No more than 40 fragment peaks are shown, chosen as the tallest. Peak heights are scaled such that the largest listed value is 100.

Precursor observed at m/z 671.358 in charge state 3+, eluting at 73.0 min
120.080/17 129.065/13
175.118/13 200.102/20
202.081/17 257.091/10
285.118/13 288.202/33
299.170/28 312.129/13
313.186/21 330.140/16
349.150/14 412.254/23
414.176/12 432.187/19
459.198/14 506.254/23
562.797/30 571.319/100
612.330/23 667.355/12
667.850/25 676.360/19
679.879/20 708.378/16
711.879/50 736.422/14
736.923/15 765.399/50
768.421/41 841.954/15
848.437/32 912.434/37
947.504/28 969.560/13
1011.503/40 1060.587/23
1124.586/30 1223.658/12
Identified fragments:
| m/z | ion |
|---|---|
| 571.319 | y5 |
| 711.879 | y13²⁺ |
| 765.399 | y7 |
| 768.421 | y14²⁺ |
| 1011.503 | y9 |
| 912.434 | y8 |
| 288.202 | y2 |
| 848.437 | y8-CH4SO |
| 1124.586 | y10 |
| 562.797 | y10²⁺ |
| 299.170 | internal-AQV |
| 947.504 | y9-CH4SO |
| 667.850 | y12-NH3²⁺ |
| 412.254 | internal-LAQV |
| 1060.587 | y10-CH4SO |
| 612.330 | y11²⁺ |
| 506.254 | y9²⁺ |
| 313.186 | internal-LAQ |
| 679.879 | y13-CH4SO²⁺ |
| 200.102 | internal-AQ |
| 676.360 | y12²⁺ |
| 120.080 | immonium F |
| 202.081 | internal-NS |
| 708.378 | y6 |
| 330.140 | b4 |
| 841.954 | y15²⁺ |
| 736.923 | y14-CH4SO²⁺+i |
| 349.150 | internal-NSF |
| 459.198 | b5-H2O |
| 736.422 | y14-CH4SO²⁺ |
| 312.129 | b4-H2O |
| 129.065 | b2 |
| 175.118 | y1 |
| 667.355 | y12-H2O²⁺ |
| 1223.658 | y11 |
Best candidate: GANSFLAQVIVM[Oxidation]GHPGEIR
How sure: 0.90
PTMs: oxidation on M12; Chemical formula: C88H142N26O26S; Theoretical neutral mass: 2011.0309 Da; Matched intensity: 93%; Bonds covered: 14 of 18; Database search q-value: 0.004; Residues whose order the peaks leave open: G1-A2, N3-S4, P15-E17

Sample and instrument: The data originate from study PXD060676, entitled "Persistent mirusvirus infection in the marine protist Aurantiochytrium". enzyme=trypsin. Recorded with HCD fragmentation (instrument: Orbitrap Fusion Lumos).